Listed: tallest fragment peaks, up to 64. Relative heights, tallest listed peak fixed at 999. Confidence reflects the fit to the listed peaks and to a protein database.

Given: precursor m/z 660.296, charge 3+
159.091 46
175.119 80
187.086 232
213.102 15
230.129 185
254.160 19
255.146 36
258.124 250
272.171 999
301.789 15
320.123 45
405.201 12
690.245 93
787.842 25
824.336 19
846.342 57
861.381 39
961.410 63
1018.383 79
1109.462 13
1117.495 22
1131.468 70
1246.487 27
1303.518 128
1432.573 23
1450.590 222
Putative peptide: AWFGDLGDGVHD(-h2o)GGPEDPR
Assignment confidence: very weak
Lower-ranked matches: AWFGDLGDGVHDGGPED(-h2o)PR (very weak)
The site of the modification is ambiguous.
Matched peaks, assuming the first: [(159.09, "immonium W"), (175.12, "y1"), (230.13, "a2"), (254.16, "y2-H2O"), (255.15, "y2-NH3"), (258.12, "b2"), (272.17, "y2"), (320.12, "internal-FGD"), (787.84, "y16²⁺"), (861.38, "y17²⁺"), (961.41, "y9"), (1117.50, "y11")]

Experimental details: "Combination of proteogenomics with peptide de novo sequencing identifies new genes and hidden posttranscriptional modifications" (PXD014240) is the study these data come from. The sample analysed here came from Sordaria macrospora. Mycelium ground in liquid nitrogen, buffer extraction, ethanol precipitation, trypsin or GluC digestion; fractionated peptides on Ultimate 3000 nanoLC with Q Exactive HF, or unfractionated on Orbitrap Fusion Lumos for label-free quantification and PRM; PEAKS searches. For digestion, trypsin was used.